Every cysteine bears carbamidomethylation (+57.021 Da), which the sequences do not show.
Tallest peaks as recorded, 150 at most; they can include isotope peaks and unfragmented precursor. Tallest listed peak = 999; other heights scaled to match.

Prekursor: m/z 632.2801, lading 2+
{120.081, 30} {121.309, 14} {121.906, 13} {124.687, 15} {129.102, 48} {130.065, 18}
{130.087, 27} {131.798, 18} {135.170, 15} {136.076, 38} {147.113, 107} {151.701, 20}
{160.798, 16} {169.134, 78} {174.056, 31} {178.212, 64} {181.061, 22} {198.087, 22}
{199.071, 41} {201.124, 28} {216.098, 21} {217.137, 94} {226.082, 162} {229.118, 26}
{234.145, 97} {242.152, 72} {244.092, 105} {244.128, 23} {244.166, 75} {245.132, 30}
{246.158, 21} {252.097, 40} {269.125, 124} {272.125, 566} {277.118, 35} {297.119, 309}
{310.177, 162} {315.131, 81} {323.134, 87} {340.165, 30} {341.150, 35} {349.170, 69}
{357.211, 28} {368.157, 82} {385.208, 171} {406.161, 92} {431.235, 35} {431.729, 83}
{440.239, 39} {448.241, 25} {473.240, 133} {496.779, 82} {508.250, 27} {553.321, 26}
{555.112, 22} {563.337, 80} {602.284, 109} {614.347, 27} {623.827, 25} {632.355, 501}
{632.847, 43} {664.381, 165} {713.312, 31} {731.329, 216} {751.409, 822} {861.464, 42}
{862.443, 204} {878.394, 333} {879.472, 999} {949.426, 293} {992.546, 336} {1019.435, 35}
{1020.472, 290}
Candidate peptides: {"ENAAFEEYYK": "secure"}
Modifications: none | Theoretical neutral mass: 1262.5455 Da | Share of listed intensity explained: 32% | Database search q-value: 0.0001 | Observed mass: 1262.546 Da | Stretches of unproven order: E1-N2
Peak identities: 120.081: F immonium; 129.102: y_1-H2O+; 130.087: y_1-NH3+; 136.076: Y immonium; 147.113: y_1+; 216.098: a_2+; 226.082: b_2-H2O+; 244.092: b_2+; 297.119: b_3-H2O+; 310.177: y_2+; 315.131: b_3+; 368.157: b_4-H2O+; 406.161: internal FEE; 473.240: y_3+; 602.284: y_4+; 713.312: y_5-H2O+; 731.329: y_5+; 878.394: y_6+; 949.426: y_7+; 1020.472: y_8+

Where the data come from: The study covers Spodoptera frugiperda and Trichoplusia ni. The sample: strain: High Five; material: cells; extract: tryptic peptides, high pH reversed-phase prefractionated; method: MaxQuant Andromeda peak list, HCD FTMS. Protease used: trypsin. Fragments with a clear isotope pattern were recalculated as singly charged ions.